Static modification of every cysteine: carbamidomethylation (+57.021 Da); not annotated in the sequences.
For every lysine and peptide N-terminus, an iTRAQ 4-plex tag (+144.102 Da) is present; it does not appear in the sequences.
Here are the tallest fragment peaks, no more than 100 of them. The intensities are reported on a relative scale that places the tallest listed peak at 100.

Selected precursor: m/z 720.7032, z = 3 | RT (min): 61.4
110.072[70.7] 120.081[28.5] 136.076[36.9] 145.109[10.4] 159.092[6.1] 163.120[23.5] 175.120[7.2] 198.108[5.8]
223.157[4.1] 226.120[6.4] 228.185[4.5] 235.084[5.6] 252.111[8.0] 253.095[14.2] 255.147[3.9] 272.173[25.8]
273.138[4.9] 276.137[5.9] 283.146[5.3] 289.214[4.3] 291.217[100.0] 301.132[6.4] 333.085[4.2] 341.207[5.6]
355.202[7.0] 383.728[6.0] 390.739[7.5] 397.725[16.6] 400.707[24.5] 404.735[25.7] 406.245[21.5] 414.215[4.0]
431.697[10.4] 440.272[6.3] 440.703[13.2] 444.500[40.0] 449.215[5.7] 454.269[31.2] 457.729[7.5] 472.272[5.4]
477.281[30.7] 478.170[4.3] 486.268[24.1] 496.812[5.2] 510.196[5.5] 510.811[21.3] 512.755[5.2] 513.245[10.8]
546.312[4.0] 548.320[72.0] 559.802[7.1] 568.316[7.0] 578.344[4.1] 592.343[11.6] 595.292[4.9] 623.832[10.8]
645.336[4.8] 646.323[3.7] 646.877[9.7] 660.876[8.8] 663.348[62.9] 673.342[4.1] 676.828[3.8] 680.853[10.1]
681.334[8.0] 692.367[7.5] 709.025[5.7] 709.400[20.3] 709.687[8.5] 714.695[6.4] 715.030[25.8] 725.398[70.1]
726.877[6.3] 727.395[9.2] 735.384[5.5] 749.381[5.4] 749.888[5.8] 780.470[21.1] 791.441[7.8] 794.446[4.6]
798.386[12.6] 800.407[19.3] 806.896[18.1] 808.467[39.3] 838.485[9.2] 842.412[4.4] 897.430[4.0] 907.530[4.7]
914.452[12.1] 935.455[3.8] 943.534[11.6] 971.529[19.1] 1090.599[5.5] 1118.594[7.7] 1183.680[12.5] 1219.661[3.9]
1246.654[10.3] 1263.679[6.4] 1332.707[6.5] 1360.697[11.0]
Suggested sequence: RGFGFVYFQNHDAADK
Confidence in the match: very strong, 99%
PTMs: only the fixed ones | Elemental formula: C94[13C]6H142N26[15N]2O26 | Mass error: +4.0 ppm | Explained intensity: 65% | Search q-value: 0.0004 | Observed mass: 2159.088 Da | Order not shown by the fragments: R1-F5
Marked peaks: y1 = 291.217, y2 = 406.245, y3 = 477.281, y4 = 548.320, y5 = 663.348, y6 = 800.407, y6 2+ = 400.707, y7 = 914.452, y7 2+ = 457.729, y9 2+ = 595.292, y10 2+ = 676.828, b5 = 709.400, b5 2+ = 355.202, b6 = 808.467, b6 2+ = 404.735, b7 = 971.529, b7 2+ = 486.268, b8 = 1118.594, b8 2+ = 559.802, b9 = 1246.654, b9 2+ = 623.832, b10 = 1360.697, b10 2+ = 680.853, b11 2+ = 749.381, b12 2+ = 806.896, b13 2+ = 842.412, b15 2+ = 935.455, y5-H2O = 645.336, y5-NH3 = 646.323, y7-NH3 = 897.430, y7-NH3 2+ = 449.215, y8-H2O 2+ = 512.755, y8-NH3 2+ = 513.245, b2-NH3 = 341.207, b5-NH3 = 692.367, b6-NH3 = 791.441, b12-NH3 2+ = 798.386, a6 = 780.470, a7 = 943.534, a8 = 1090.599, a10 = 1332.707, prec-H2O 3+ = 714.695, prec-NH3 3+ = 715.030, int NH = 252.111, int HD = 253.095, int FQ = 276.137, imm H = 110.072, imm F = 120.081, imm Y = 136.076, tag ion = 145.109, b11 2+ isotope = 749.888

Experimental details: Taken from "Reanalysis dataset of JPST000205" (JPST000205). The sample originates from Homo sapiens. iTRAQ 4-plex labelled peptides from HCT116 clones, SCX fractionation, reversed-phase LC-MS/MS on LTQ Orbitrap Velos with HCD (and CID) fragmentation. Sample details: strain: HCT116; material: cells; health: colorectal cancer; itraq mix: metastatic clone (116, 117) vs non-metastatic parent clone (114, 115). The digesting enzyme was trypsin. Which instrument? LTQ Orbitrap Velos.